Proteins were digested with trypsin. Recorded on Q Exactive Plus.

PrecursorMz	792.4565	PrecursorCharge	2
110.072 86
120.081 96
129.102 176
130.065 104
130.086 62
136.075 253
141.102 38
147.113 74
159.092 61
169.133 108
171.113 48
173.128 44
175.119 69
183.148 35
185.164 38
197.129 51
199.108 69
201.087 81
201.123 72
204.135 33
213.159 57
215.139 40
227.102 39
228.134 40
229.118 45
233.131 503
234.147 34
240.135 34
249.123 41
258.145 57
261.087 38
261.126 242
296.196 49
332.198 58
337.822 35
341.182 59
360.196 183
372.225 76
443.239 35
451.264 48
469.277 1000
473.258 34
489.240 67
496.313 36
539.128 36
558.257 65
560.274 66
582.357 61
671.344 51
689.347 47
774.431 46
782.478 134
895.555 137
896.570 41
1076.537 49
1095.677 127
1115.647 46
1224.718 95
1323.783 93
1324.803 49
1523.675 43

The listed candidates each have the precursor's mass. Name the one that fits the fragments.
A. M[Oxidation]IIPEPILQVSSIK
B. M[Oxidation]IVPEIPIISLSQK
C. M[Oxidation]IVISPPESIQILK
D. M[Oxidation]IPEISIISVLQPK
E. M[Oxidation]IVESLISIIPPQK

Selected: E, M[Oxidation]IVESLISIIPPQK. Ion matches (b and y): 3 for A, 5 for B, 5 for C, 4 for D and 14 for E.

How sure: high, 99%
Peak annotations: 129.10 = y1-H2O, 130.09 = y1-NH3, 147.11 = y1, 173.13 = internal SL-CO, 185.16 = internal IV-CO, 197.13 = b2-CH4SO, 201.12 = internal SL, 213.16 = internal IV, 229.12 = internal VE, 233.13 = a2, 258.15 = y2-NH3, 261.13 = b2, 296.20 = b3-CH4SO, 332.20 = a3, 360.20 = b3, 372.23 = y3, 451.26 = y4-H2O, 469.28 = y4, 489.24 = b4, 496.31 = y9-NH3++, 558.26 = b5-H2O, 582.36 = y5, 671.34 = b6-H2O, 689.35 = b6, 782.48 = y7, 895.56 = y8, 1095.68 = y10, 1115.65 = b10, 1224.72 = y11, 1323.78 = y12